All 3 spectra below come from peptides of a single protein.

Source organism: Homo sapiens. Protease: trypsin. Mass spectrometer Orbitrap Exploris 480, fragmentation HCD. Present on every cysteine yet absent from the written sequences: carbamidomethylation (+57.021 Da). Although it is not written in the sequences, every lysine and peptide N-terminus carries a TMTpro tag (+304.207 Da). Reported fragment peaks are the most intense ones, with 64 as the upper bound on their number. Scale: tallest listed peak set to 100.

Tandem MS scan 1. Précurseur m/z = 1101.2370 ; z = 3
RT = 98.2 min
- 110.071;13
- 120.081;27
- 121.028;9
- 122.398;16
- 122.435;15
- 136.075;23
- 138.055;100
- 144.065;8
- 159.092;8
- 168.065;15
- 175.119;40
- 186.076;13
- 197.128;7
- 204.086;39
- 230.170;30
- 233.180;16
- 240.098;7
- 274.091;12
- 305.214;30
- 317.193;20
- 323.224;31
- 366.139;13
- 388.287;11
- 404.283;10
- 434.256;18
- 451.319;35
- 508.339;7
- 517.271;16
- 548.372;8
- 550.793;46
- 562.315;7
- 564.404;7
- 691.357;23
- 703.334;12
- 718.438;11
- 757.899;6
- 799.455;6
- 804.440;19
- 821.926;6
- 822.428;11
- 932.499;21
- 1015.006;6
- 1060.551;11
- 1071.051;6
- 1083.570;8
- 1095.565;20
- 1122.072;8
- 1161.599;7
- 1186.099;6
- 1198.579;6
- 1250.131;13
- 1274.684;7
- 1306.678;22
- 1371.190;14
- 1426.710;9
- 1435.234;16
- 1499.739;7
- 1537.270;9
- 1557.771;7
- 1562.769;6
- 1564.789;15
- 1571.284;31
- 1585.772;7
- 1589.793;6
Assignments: 175.12 -> y(1), 305.21 -> tag ion, 317.19 -> y(3), 434.26 -> b(1), 517.27 -> y(5), 550.79 -> y(10)²⁺, 562.32 -> b(2), 691.36 -> b(3), 703.33 -> y(7), 757.90 -> y(14)²⁺, 804.44 -> b(4), 821.93 -> y(15)²⁺, 822.43 -> y(15)²⁺ iso1, 932.50 -> b(5), 1060.55 -> b(6), 1071.05 -> y(19)²⁺, 1095.57 -> p-NH3³⁺, 1161.60 -> b(7), 1198.58 -> y(11)-NH3, 1274.68 -> b(8)
Proposed peptides:
1. EQELQQTLQQEQSVLDQLRGEAEAAR 99%

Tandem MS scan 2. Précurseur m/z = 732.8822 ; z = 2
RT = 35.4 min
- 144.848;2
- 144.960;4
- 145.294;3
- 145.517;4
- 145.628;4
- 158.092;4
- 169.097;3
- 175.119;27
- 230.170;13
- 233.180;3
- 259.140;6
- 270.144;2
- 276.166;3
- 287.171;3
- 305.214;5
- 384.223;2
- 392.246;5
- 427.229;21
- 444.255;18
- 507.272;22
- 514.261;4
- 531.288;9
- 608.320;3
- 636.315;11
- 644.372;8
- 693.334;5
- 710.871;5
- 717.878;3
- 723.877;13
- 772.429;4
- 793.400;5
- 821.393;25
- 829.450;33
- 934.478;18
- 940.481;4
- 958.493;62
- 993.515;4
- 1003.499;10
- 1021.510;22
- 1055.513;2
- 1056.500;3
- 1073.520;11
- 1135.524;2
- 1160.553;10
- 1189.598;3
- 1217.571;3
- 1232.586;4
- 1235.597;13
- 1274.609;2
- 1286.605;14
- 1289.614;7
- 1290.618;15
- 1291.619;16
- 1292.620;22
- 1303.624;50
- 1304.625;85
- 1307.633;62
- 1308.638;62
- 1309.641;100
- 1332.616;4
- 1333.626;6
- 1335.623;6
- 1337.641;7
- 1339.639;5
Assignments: 158.09 -> y(1)-NH3, 175.12 -> y(1), 259.14 -> y(2)-NH3, 270.14 -> int. PAT, 276.17 -> y(2), 305.21 -> tag ion, 392.25 -> b(1), 427.23 -> y(4)-NH3, 444.26 -> y(4), 507.27 -> b(2), 514.26 -> y(5)-NH3, 531.29 -> y(5), 608.32 -> a(3), 636.32 -> b(3), 644.37 -> y(6), 693.33 -> b(4), 723.88 -> p-H2O²⁺, 772.43 -> y(7), 793.40 -> a(5), 821.39 -> b(5), 829.45 -> y(8), 934.48 -> b(6), 940.48 -> y(9)-H2O, 958.49 -> y(9), 993.52 -> a(7), 1003.50 -> b(7)-H2O, 1021.51 -> b(7), 1055.51 -> y(10)-H2O, 1056.50 -> y(10)-NH3, 1073.52 -> y(10), 1189.60 -> b(9)
Proposed peptides:
1. SDEGQLSPATR 99%

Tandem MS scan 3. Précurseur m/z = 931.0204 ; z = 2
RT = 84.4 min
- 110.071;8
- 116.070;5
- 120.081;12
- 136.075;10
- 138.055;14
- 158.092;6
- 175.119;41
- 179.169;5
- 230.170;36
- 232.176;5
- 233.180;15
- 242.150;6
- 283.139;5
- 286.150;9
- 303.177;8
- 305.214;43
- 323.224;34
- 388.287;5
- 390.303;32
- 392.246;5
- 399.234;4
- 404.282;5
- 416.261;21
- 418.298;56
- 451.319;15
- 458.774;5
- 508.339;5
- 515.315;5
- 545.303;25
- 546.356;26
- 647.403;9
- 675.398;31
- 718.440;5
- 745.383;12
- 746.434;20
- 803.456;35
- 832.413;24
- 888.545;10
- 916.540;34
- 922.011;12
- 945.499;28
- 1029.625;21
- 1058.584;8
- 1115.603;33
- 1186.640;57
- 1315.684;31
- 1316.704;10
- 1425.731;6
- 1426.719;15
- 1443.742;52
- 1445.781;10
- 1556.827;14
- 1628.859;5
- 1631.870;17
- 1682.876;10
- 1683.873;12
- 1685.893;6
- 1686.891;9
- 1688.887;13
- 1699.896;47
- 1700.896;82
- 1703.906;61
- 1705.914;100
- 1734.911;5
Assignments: 158.09 -> y(1)-NH3, 175.12 -> y(1), 242.15 -> int. LQ, 286.15 -> y(2)-NH3, 303.18 -> y(2), 305.21 -> tag ion, 390.30 -> a(1), 399.23 -> y(3)-NH3, 416.26 -> y(3), 418.30 -> b(1), 545.30 -> y(4), 546.36 -> b(2), 647.40 -> a(3), 675.40 -> b(3), 718.44 -> a(4), 745.38 -> y(6), 746.43 -> b(4), 803.46 -> b(5), 832.41 -> y(7), 888.55 -> a(6), 916.54 -> b(6), 922.01 -> p-H2O²⁺, 945.50 -> y(8), 1029.63 -> b(7), 1058.58 -> y(9), 1115.60 -> y(10), 1186.64 -> y(11), 1315.68 -> y(12), 1425.73 -> y(13)-H2O, 1426.72 -> y(13)-NH3, 1443.74 -> y(13), 1445.78 -> b(11)
Proposed peptides:
1. LQEAGILSAEELQR 99%

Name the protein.
Plectin (PLEC, Q15149).